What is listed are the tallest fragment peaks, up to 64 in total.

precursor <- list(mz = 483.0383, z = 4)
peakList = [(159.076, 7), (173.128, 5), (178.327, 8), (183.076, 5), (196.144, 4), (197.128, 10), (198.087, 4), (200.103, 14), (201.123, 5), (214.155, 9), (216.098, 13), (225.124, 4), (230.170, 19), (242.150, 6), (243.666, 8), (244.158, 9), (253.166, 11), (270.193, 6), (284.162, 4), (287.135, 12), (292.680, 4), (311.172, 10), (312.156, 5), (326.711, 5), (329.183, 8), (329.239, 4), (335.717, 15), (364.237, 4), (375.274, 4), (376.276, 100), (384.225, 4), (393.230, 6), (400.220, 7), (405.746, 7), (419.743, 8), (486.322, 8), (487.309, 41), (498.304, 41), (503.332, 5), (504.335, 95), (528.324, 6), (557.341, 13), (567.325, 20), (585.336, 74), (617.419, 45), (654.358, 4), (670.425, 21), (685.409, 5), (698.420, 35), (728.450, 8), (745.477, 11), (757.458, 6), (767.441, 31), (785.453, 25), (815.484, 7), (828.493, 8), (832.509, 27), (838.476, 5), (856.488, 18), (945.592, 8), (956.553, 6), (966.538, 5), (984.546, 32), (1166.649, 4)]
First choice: IRIDSLSAQLSQLQK(+229.16)
Conf.: 99%
Lower-ranked matches: none found
PTMs: a TMT 6/10/11-plex tag on K15
Calculated monoisotopic mass: 1928.1258 Da
Precursor mass error: -0.9 ppm
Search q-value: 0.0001
Neutral mass: 1928.124 Da
Stretches of unproven order: I1-R2, I3-D4
Peak identities:
- SA internal, 159.076
- SL-CO internal, 173.128
- SQ-H2O internal, 198.087
- AQ internal, 200.103
- SL internal, 201.123
- QL-CO internal, 214.155
- SQ internal, 216.098
- tag ion, 230.170
- QL internal, 242.150
- y2-NH3++, 244.158
- b2-NH3, 253.166
- b2, 270.193
- SAQ internal, 287.135
- QLS-H2O internal, 311.172
- QLS internal, 329.183
- y1, 376.276
- b7-H2O++, 384.225
- b7++, 393.230
- LSAQ internal, 400.220
- b8-H2O++, 419.743
- y2-H2O, 486.322
- y2-NH3, 487.309
- b4, 498.304
- y2, 504.335
- y7-H2O++, 528.324
- a5, 557.341
- b5-H2O, 567.325
- b5, 585.336
- y3, 617.419
- a6, 670.425
- b6, 698.420
- y4-NH3, 728.450
- y4, 745.477
- a7, 757.458
- b7-H2O, 767.441
- b7, 785.453
- y5-NH3, 815.484
- a8, 828.493
- y5, 832.509
- b8-H2O, 838.476
- b8, 856.488
- y6, 945.592
- a9, 956.553
- b9-H2O, 966.538
- b9, 984.546
- b11-H2O, 1166.649

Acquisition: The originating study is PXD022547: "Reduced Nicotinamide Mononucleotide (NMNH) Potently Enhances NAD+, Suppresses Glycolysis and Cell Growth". Sampled organism(s): Homo sapiens. Sample details: material: cultured cells. The protease used was trypsin. Fragmentation was carried out by HCD, with Orbitrap Fusion Lumos as the instrument.